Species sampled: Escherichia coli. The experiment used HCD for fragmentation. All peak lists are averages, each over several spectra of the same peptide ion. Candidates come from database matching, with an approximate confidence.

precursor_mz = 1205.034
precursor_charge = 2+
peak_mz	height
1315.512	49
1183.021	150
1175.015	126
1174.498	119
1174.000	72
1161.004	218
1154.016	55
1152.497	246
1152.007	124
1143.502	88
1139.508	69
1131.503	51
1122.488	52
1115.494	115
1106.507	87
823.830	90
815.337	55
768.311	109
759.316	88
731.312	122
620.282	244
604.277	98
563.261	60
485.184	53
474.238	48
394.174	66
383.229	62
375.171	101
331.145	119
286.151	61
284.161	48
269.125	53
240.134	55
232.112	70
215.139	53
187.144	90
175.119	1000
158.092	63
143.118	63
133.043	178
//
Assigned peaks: 175.119 [y1 +R], 563.261 [y5], 620.282 [y6 +G], 1139.508 [y11], 215.139 [b2 +TL], 375.171 [b3 +C(cam)], 474.238 [b4 +V], 158.092 [y1-NH3], 286.151 [y2-H2O], 731.312 [y7-H2O], 1122.488 [y11-NH3], 187.144 [a2], 133.043 [immonium C(cam)]
First choice: TLC(cam)VVQEGFPTYGGLEGGAMER with a potassium ion in place of a proton (+37.956 Da); the site is not settled (confidence 90%)
Protein match: Tryptophanase (tnaA, P0A853) | Residues: 296-317 | Taxon: Escherichia coli